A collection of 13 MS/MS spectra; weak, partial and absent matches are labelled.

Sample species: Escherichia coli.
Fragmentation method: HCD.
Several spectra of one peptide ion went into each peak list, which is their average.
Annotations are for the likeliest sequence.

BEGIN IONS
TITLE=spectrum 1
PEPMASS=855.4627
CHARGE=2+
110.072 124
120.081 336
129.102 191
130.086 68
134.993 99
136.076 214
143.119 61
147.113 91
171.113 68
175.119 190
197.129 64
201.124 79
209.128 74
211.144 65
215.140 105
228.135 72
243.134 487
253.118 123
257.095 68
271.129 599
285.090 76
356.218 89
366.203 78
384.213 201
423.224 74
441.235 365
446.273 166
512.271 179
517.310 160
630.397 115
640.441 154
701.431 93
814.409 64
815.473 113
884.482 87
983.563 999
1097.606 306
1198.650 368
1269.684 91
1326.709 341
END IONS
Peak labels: 175.119 -> y1, 446.273 -> y4, 517.310 -> y5, 630.397 -> y6, 701.431 -> y7, 815.473 -> y8, 983.563 -> y10, 1097.606 -> y11, 1198.650 -> y12, 1269.684 -> y13, 1326.709 -> y14, 271.129 -> b2, 384.213 -> b3, 441.235 -> b4, 512.271 -> b5, 253.118 -> b2-H2O, 366.203 -> b3-H2O, 423.224 -> b4-H2O, 243.134 -> a2, 356.218 -> a3, 143.119 -> internal LG-CO, 171.113 -> internal LG, 197.129 -> internal TL-H2O, 215.140 -> internal TL
First choice: [Acetyl]-DLLGATNPANALAGTLR
ID confidence: 99%
Share of listed intensity explained: 74%
Bonds covered: 12 of 16
Residues whose order the peaks leave open: D1-L2, P8-A9, G14-L16

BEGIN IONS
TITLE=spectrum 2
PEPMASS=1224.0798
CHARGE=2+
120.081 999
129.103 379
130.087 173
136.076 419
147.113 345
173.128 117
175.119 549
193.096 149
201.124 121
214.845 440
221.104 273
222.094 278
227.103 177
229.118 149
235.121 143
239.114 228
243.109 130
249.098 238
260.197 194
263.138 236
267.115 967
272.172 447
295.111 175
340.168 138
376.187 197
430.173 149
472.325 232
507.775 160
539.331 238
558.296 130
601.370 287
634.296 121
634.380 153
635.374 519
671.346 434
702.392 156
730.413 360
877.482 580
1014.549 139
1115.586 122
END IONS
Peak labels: 175.119 -> y1, 472.325 -> y4, 601.370 -> y5, 730.413 -> y6, 877.482 -> y7, 1014.549 -> y8, 1115.586 -> y9, 558.296 -> y9++, 671.346 -> y11++, 430.173 -> internal YEH, 120.081 -> imm. F, 136.076 -> imm. Y
First choice: IMWVM[Oxidation]YEHPETHFEELALR
ID confidence: 80%
Other possibilities: IM[Oxidation]WVMYEHPETHFEELALR (10%)
The doubt is over which residue is modified.

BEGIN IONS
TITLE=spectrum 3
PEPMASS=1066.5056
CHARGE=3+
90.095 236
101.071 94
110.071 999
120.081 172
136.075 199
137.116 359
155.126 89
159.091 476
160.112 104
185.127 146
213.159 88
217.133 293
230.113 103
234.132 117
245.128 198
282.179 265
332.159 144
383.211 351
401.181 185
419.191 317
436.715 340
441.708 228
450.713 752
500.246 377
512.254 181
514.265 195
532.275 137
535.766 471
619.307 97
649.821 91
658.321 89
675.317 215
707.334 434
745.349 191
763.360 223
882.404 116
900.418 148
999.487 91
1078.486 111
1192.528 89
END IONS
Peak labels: 1078.486 -> b21-NH3++, 101.071 -> imm. Q, 110.071 -> imm. H, 120.081 -> imm. F, 136.075 -> imm. Y, 159.091 -> imm. W
First choice: FGSSISGSHVA[Trimethyl]IDDIEGAWNSSTQYEGGNK[Trimethyl]
ID confidence: 60%
Other possibilities: KLIAWQEEMADSGEMLDEVRSQVFDDR (5%)
The fragments do not clearly separate these candidates.

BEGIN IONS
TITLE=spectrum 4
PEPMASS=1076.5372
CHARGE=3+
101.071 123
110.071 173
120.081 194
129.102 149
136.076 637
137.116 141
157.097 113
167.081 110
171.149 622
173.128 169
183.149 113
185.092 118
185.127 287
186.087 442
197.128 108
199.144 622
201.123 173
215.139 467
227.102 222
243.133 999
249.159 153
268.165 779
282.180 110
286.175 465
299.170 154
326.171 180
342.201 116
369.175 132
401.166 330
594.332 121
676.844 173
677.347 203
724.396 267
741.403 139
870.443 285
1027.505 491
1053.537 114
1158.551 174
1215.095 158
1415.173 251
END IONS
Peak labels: 185.127 -> y1, 724.396 -> y7, 741.403 -> y13++, 870.443 -> y15++, 1027.505 -> y18++, 1158.551 -> y20++, 1215.095 -> y21++, 1415.173 -> y25++, 199.144 -> b2, 286.175 -> b3, 268.165 -> b3-H2O, 171.149 -> a2, 157.097 -> internal PS-CO, 167.081 -> internal PS-H2O, 173.128 -> internal SL-CO, 185.092 -> internal PS, 201.123 -> internal SL, 401.166 -> internal PSTD, 101.071 -> imm. Q, 120.081 -> imm. F, 136.076 -> imm. Y
First choice: VVSLPSTDIFDAQDEEYR[Label:13C(6)15N(4)]ESVLPSNVAAR[Label:13C(6)15N(4)]
ID confidence: 90%
Share of listed intensity explained: 60%
Bonds covered: 10 of 28
Residues whose order the peaks leave open: P5-D8, F10-D11, A12-D14, Y17-L22, P23-A28

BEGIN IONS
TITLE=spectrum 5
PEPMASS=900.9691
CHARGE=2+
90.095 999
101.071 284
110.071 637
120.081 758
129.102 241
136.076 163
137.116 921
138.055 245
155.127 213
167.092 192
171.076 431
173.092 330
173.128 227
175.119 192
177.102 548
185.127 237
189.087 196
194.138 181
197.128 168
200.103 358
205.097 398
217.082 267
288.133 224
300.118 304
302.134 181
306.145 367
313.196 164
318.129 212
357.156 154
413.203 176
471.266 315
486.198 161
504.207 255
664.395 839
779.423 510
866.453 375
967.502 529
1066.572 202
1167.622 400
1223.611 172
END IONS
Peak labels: 155.127 -> y1, 313.196 -> y3, 471.266 -> y5, 664.395 -> y7, 205.097 -> b2, 306.145 -> b3, 137.116 -> y1-H2O, 288.133 -> b3-H2O, 504.207 -> b5-H2O, 177.102 -> a2, 300.118 -> internal TSE-H2O, 318.129 -> internal TSE, 120.081 -> imm. F
First choice: GFTSEITVTSNGK[Label:13C(6)15N(2)]SASAK[Label:13C(6)15N(2)]
ID confidence: 90%
Share of listed intensity explained: 40%
Bonds covered: 6 of 17
Residues whose order the peaks leave open: G1-F2, S4-N11, G12-K13, S14-A15, S16-A17

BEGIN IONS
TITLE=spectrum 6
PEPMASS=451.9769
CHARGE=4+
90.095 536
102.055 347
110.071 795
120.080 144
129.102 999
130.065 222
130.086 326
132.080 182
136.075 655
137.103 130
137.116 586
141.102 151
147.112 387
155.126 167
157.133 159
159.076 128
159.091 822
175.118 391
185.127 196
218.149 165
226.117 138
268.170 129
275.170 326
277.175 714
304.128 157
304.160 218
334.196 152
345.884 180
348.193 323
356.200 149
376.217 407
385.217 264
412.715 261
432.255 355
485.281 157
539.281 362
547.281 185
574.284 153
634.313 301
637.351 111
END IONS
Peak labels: 175.118 -> y1, 304.160 -> y2, 432.255 -> y3, 547.281 -> y4, 634.313 -> y5, 385.217 -> b3, 102.055 -> imm. E
First choice: RLDM[Carbamidomethyl]LNEELSDKER
ID confidence: 70%
Other possibilities: RLDMLNE[Carbamidomethyl]ELSDKER (10%); RLDMLNEE[Carbamidomethyl]LSDKER (10%)
The doubt is over which residue is modified.

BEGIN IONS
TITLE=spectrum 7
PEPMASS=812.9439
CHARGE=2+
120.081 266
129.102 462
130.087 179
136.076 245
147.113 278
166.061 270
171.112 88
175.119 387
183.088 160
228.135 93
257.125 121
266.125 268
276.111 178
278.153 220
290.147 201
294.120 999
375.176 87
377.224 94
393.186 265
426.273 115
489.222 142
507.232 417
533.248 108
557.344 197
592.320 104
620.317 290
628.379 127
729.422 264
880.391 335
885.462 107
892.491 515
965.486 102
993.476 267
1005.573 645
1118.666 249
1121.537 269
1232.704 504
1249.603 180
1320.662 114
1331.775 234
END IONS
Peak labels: 175.119 -> y1, 557.344 -> y5, 628.379 -> y6, 729.422 -> y7, 892.491 -> y8, 1005.573 -> y9, 1118.666 -> y10, 1232.704 -> y11, 1331.775 -> y12, 166.061 -> b1, 294.120 -> b2, 393.186 -> b3, 507.232 -> b4, 620.317 -> b5, 276.111 -> b2-H2O, 375.176 -> b3-H2O, 489.222 -> b4-H2O, 1320.662 -> b12-NH3, 266.125 -> a2, 592.320 -> a5, 228.135 -> internal QV, 136.076 -> imm. Y
First choice: [Formyl]-HQVNILYTAPTAIR
ID confidence: 99%
Share of listed intensity explained: 65%
Bonds covered: 10 of 13
Residues whose order the peaks leave open: P10-I13

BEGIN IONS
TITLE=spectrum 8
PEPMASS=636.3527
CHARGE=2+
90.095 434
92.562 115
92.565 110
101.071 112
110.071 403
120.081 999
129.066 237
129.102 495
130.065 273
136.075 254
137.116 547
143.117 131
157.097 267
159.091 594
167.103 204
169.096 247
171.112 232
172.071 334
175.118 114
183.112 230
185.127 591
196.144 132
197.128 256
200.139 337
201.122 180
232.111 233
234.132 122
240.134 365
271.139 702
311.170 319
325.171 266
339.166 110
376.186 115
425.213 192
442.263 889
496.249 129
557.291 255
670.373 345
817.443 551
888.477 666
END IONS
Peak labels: 185.127 -> y1, 442.263 -> y4, 557.291 -> y5, 670.373 -> y6, 817.443 -> y7, 888.477 -> y8, 157.097 -> b2, 271.139 -> b3, 129.102 -> a2, 172.071 -> internal GN, 183.112 -> internal VT-H2O, 201.122 -> internal VT, 376.186 -> internal FLD, 120.081 -> imm. F
First choice: VGNLAFLDVTGR[Label:13C(6)15N(4)]
ID confidence: 99%
Share of listed intensity explained: 51%
Bonds covered: 8 of 11
Residues whose order the peaks leave open: V1-G2, V9-G11

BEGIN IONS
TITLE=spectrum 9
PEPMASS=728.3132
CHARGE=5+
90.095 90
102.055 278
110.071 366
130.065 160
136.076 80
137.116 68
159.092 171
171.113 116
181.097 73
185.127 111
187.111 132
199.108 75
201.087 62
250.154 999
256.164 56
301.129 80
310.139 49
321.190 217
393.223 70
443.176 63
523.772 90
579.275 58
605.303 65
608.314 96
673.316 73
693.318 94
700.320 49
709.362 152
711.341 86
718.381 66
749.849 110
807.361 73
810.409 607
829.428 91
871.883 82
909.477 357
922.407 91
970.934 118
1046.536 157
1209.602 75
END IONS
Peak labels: 102.055 -> imm. E, 110.071 -> imm. H, 136.076 -> imm. Y, 159.092 -> imm. W
First choice: RM[Oxidation]AEENKW[Carboxymethyl]TDNAEPTEDSSDYHVTTSQHAR[Carboxymethyl]
ID confidence: 55%

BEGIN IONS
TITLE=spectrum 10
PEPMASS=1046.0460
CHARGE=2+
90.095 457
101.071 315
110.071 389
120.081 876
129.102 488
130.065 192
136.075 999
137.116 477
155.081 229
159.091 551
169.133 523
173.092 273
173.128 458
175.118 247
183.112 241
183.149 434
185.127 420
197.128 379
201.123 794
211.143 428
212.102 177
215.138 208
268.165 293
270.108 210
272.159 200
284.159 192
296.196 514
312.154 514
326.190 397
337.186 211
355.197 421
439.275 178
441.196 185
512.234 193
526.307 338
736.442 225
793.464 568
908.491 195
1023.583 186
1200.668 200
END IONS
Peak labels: 326.190 -> y3, 439.275 -> y4, 526.307 -> y5, 736.442 -> y7, 793.464 -> y8, 908.491 -> y9, 201.123 -> b2, 137.116 -> y1-H2O, 183.112 -> b2-H2O, 296.196 -> b3-H2O, 173.128 -> a2, 268.165 -> internal GPL, 270.108 -> internal DGP, 272.159 -> internal SLA, 312.154 -> internal PVD, 355.197 -> internal GPLS, 441.196 -> internal PVDE, 512.234 -> internal PVDEA, 159.091 -> imm. W
First choice: LSLATPVDEAWDGPLSLNGK[Label:13C(6)15N(2)]
ID confidence: 90%
Share of listed intensity explained: 47%
Bonds covered: 7 of 19
Residues whose order the peaks leave open: L1-S2, L3-W11, P14-L15, N18-K20

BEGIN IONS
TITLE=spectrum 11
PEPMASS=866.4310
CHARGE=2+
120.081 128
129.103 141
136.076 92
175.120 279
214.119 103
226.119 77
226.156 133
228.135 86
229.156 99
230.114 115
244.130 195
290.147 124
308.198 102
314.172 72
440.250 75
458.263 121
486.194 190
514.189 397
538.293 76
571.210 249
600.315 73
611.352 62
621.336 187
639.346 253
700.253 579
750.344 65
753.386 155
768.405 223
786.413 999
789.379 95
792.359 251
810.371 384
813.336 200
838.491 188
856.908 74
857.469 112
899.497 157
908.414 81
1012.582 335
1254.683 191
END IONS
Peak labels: 175.120 -> y1, 290.147 -> y2, 786.413 -> y7, 899.497 -> y8, 1012.582 -> y9, 214.119 -> b3, 600.315 -> y5-H2O, 768.405 -> y7-H2O, 120.081 -> imm. F
First choice: AAAFEGE[Carboxy]LIPASQIDR
ID confidence: 50%
Other possibilities: AAAFE[Carboxy]GELIPASQIDR (40%)
The doubt is over which residue is modified.

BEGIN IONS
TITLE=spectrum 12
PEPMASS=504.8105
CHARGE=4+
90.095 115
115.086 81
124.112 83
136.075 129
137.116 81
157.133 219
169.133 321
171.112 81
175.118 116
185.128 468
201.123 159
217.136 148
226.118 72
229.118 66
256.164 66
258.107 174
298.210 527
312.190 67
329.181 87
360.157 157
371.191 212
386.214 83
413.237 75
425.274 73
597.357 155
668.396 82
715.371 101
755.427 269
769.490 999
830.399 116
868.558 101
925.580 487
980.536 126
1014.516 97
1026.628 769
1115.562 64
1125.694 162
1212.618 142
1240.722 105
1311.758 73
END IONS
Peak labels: 175.118 -> y1, 769.490 -> y7, 868.558 -> y8, 925.580 -> y9, 1026.628 -> y10, 1125.694 -> y11, 1240.722 -> y12, 1311.758 -> y13, 256.164 -> internal LAA, 258.107 -> internal AAD, 312.190 -> internal PTL, 371.191 -> internal LAAD, 425.274 -> internal PTLL
First choice: LVAAR[Label:13C(6)15N(4)]LAADVTGVPTLLVAR
ID confidence: 90%
Share of listed intensity explained: 45%
Bonds covered: 8 of 19
Residues whose order the peaks leave open: L1-A7, P14-A19

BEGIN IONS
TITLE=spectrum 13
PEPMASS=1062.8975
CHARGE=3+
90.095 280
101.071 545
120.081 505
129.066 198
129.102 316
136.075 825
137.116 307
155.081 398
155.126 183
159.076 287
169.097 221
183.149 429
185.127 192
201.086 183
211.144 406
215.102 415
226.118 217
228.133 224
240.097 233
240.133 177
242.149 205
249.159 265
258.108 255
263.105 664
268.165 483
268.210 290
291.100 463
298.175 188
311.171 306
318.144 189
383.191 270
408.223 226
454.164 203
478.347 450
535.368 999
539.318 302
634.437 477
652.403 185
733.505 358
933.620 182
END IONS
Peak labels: 249.159 -> a2, 101.071 -> imm. Q, 136.075 -> imm. Y
First choice: IYDTSSQPLSQILSQVQQ[Deamidated]DGASIVVGPLLK[Deamidated]
ID confidence: 15%
Other possibilities: IYDTSSQPLSQILSQVQ[Deamidated]QDGASIVVGPLLK[Deamidated] (15%); IYDTSSQPLSQILSQ[Deamidated]VQQDGASIVVGPLLK[Deamidated] (10%); IYDTSSQPLSQ[Deamidated]ILSQVQQDGASIVVGPLLK[Deamidated] (10%)
The doubt is over which residue is modified.